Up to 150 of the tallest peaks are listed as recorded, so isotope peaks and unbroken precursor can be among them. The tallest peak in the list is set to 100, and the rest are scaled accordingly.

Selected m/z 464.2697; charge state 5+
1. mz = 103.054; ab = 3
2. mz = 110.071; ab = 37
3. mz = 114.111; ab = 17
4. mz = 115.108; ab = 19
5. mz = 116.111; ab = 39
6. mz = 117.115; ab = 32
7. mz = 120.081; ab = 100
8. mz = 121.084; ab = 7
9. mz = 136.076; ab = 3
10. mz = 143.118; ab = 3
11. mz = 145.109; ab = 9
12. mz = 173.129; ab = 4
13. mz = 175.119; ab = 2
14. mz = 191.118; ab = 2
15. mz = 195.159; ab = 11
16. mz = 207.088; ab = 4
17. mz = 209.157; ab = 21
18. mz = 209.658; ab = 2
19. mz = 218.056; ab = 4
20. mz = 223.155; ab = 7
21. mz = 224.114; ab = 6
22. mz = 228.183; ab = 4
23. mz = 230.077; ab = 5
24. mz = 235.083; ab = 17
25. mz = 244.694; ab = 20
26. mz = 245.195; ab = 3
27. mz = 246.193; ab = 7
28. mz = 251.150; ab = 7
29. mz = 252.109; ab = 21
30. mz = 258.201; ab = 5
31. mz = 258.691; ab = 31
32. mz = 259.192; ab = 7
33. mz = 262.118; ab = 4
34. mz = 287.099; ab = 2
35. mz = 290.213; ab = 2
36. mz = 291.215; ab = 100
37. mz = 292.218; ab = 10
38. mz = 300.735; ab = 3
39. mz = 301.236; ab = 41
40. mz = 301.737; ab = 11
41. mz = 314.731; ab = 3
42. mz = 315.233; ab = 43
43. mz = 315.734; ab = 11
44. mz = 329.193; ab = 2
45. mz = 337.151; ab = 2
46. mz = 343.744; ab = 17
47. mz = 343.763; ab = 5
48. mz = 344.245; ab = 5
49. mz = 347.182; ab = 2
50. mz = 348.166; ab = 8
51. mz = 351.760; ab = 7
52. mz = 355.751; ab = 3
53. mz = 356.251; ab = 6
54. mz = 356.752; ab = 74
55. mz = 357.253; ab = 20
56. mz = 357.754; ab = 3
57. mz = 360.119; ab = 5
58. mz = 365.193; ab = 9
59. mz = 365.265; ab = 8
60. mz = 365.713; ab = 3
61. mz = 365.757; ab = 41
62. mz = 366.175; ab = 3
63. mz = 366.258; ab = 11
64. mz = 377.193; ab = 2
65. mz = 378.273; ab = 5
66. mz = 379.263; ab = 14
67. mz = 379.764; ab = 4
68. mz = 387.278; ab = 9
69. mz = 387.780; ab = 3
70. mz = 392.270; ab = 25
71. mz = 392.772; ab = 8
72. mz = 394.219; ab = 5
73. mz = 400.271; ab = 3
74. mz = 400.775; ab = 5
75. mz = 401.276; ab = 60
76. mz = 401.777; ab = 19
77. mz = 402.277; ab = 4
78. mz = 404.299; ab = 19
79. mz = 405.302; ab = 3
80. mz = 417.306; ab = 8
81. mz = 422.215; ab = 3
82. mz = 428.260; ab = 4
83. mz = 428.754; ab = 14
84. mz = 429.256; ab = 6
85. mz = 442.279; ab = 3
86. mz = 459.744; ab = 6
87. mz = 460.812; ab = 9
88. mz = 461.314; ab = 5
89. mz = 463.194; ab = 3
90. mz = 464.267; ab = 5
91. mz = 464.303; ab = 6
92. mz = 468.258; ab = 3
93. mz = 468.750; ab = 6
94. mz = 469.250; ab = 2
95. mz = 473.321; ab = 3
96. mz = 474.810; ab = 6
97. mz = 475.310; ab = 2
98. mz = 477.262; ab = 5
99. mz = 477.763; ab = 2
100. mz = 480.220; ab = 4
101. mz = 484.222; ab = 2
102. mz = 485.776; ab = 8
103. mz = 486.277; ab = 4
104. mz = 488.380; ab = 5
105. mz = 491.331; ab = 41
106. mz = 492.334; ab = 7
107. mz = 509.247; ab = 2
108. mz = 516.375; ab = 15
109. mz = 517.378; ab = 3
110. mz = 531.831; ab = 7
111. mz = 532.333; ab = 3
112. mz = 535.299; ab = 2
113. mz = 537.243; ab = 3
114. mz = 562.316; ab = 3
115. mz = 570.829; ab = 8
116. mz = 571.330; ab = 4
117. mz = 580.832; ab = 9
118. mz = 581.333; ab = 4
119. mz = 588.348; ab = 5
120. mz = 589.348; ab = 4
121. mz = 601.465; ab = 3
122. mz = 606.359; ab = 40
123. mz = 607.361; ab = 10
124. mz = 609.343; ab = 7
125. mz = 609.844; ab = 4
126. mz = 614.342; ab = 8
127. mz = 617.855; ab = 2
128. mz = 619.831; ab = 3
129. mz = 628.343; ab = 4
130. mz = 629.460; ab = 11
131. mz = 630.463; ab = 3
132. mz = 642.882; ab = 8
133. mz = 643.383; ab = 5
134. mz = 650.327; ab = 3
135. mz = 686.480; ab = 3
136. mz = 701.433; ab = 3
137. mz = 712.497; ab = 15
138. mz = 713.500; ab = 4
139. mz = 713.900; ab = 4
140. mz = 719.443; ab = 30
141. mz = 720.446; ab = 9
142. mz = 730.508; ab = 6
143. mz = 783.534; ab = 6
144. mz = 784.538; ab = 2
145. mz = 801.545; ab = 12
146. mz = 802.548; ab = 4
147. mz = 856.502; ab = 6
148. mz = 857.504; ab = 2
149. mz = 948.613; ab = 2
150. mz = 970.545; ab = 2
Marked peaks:
- 291.22: y1 +K(itraq4)
- 404.30: y2 +L
- 491.33: y3 +S
- 606.36: y4 +D
- 719.44: y5 +L
- 856.50: y6 +H
- 428.75: y6 2+
- 970.55: y7 +N
- 485.78: y7 2+
- 570.83: y9 2+ +GL
- 628.34: y10 2+ +D
- 417.31: b1 +(itraq4)-K(itraq4)
- 209.16: b1 2+
- 516.38: b2 +V
- 258.69: b2 2+
- 629.46: b3 +I
- 315.23: b3 2+
- 730.51: b4 +T
- 365.76: b4 2+
- 801.55: b5 +A
- 401.28: b5 2+
- 948.61: b6 +F
- 474.81: b6 2+
- 531.83: b7 2+ +N
- 617.86: b9 2+ +DG
- 473.32: y3-H2O
- 588.35: y4-H2O
- 701.43: y5-H2O
- 477.26: y7-NH3 2+
- 562.32: y9-NH3 2+
- 619.83: y10-NH3 2+
- 712.50: b4-H2O
- 356.75: b4-H2O 2+
- 783.53: b5-H2O
- 392.27: b5-H2O 2+
- 580.83: b8-NH3 2+
- 609.34: b9-NH3 2+
- 488.38: a2
- 601.47: a3
- 223.16: int HL-CO
- 224.11: int NH-CO
- 230.08: int ND
- 251.15: int HL
- 252.11: int NH
- 262.12: int FN
- 287.10: int NDG
- 365.19: int LNH
- 366.18: int HLD
- 422.22: int GLNH
- 480.22: int NHLD
- 110.07: imm(H)
- 120.08: imm(F)
- 145.11: cleaved tag
- 114.11: reporter
- 115.11: reporter
- 116.11: reporter
- 117.12: reporter
- 121.08: imm(F) isotope
- 209.66: b1 2+ isotope
- 259.19: b2 2+ isotope
- 292.22: y1 isotope
- 315.73: b3 2+ isotope
- 357.25: b4-H2O 2+ isotope
- 357.75: b4-H2O 2+ 2nd isotope
- 366.26: b4 2+ isotope
- 392.77: b5-H2O 2+ isotope
- 401.78: b5 2+ isotope
- 402.28: b5 2+ 2nd isotope
- 405.30: y2 isotope
- 429.26: y6 2+ isotope
- 475.31: b6 2+ isotope
- 477.76: y7-NH3 2+ isotope
- 486.28: y7 2+ isotope
- 492.33: y3 isotope
- 517.38: b2 isotope
- 532.33: b7 2+ isotope
- 571.33: y9 2+ isotope
- 581.33: b8-NH3 2+ isotope
- 589.35: y4-H2O isotope
- 607.36: y4 isotope
- 609.84: b9-NH3 2+ isotope
- 630.46: b3 isotope
- 713.50: b4-H2O isotope
- 720.45: y5 isotope
- 784.54: b5-H2O isotope
- 802.55: b5 isotope
- 857.50: y6 isotope
Rank 1: (itraq4)-K(itraq4)VITAFNDGLNHLDSLK(itraq4) (firm, 99%)
Modified residues: an iTRAQ 4-plex tag on the N-terminus, an iTRAQ 4-plex tag on K1 and an iTRAQ 4-plex tag on K17
Mass error: -2.0 ppm
Matched intensity: 77%
Backbone bonds with an ion: 16 of 16
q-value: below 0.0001
Residues whose order the peaks leave open: none

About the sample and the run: The sample comes from Mus musculus. Conditions of this sample: material: sperm; itraq mix: Cmtm4 knockout and wild type. Proteolytic enzyme: trypsin. Instrument used: Q Exactive.